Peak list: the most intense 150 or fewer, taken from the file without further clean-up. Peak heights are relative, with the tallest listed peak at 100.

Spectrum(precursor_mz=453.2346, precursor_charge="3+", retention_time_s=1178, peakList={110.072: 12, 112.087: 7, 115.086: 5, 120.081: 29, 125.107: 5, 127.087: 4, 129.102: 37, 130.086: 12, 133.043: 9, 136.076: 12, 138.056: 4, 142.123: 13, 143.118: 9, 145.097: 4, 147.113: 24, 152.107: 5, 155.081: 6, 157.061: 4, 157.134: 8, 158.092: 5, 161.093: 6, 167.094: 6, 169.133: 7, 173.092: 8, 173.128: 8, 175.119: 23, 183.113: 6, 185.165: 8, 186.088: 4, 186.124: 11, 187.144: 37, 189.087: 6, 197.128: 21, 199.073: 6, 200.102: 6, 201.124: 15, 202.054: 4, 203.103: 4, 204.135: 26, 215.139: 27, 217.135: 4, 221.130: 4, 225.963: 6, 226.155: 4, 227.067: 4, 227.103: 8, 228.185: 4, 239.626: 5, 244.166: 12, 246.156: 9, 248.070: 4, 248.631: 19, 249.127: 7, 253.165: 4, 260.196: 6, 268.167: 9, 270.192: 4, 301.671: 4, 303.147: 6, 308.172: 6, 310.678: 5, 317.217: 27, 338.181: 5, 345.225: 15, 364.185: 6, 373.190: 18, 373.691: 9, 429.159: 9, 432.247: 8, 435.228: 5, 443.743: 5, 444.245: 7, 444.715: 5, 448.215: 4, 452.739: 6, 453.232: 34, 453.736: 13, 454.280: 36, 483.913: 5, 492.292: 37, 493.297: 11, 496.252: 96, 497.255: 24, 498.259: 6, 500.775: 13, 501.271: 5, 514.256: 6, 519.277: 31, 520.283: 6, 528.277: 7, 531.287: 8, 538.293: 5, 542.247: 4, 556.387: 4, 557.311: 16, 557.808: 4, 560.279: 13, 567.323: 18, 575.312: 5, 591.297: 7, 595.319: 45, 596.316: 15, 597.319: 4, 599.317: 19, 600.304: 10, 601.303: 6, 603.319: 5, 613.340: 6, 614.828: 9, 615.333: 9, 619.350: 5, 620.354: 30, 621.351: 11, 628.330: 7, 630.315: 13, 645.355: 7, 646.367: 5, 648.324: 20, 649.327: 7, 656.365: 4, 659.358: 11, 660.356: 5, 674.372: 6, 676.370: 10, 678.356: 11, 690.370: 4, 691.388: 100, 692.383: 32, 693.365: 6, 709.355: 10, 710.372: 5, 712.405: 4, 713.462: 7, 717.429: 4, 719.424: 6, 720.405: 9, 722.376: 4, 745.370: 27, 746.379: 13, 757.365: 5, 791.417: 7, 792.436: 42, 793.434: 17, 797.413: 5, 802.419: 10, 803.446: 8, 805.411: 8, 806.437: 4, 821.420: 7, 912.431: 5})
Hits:
- EDLRVPESDIGK [probable, 90%]
Formula: C57H96N16O22; Calculated mass: 1356.6885 Da; Mass error: -4.8 ppm; Intensity explained: 35%; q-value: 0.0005
Peaks accounted for:
112.087,immonium R-NH3
129.102,y1-H2O
130.086,y1-NH3
147.113,y1
186.124,y2-H2O
204.135,y2
227.067,b2-H2O
248.631,b4-H2O++
317.217,y3
364.185,y7-H2O++
373.190,y7++
373.691,y7++ 13C
429.159,int. PESD
432.247,y4
496.252,b4-H2O
497.255,b4-H2O 13C
498.259,b4-H2O 13C2
500.775,y9++
514.256,b4
519.277,y5
520.283,y5 13C
542.247,int. PESDI
557.311,y10++
557.808,y10++ 13C
595.319,b5-H2O
613.340,b5
614.828,y11++
615.333,y11++ 13C
630.315,y6-H2O
648.324,y6
649.327,y6 13C
692.383,b6-H2O
693.365,b6-NH3
710.372,b6
745.370,y7
746.379,y7 13C
821.420,b7-H2O
Likely interfering peptide: LTAQFVAR, 2+, precursor 453.26. Ions: y1 175.119, b2 215.139, y2 246.156, y3 345.225, y4 492.292, y5 620.354, y6 691.388, y7 792.436

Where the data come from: The sample was obtained from Scophthalmus maximus. Conditions of this sample: material: liver lipid droplets; time: 48 hours post-injection; treatment: PBS injection (control). Protease used: trypsin. Fragmentation by HCD; spectra measured on Q Exactive HF.